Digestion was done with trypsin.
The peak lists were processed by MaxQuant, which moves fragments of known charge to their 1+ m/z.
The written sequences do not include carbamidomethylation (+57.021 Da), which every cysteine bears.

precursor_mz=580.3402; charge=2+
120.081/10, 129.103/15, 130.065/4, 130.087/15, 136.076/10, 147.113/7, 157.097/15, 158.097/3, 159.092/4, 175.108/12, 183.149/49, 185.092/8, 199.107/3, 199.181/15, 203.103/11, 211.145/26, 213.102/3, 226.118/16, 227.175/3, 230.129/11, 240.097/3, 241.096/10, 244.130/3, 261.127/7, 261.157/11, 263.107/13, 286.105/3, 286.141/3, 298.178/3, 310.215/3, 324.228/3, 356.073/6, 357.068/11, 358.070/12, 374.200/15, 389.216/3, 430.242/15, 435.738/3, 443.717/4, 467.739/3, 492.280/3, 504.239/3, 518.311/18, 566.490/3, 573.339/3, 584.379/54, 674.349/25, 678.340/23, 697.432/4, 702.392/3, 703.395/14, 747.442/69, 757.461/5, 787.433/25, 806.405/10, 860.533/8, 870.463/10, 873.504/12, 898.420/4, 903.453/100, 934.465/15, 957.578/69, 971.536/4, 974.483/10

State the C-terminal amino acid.
K, lysine.

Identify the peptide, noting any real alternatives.
TTPIYPILNK (confidence 99%)

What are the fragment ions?
957.578 is y_8; 747.442 is y_6; 584.379 is y_5; 130.087 is y_1-NH3; 129.103 is y_1-H2O; 175.108 is a_2; 203.103 is b_2; 261.157 is y_2; 136.076 is immonium Y; 860.533 is y_7; 185.092 is b_2-H2O; 147.113 is y_1; 697.432 is int(PIYPIL); 324.228 is int(PIL); 244.130 is y_2-NH3

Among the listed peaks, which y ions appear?
y1, y2, y5, y6, y7 and y8.

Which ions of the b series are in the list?
b2.

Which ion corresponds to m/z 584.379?
The m/z 584.379 peak is y_5, meaning the last 5 residues (PILNK), charge 1+.

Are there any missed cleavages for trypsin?
No missed cleavages.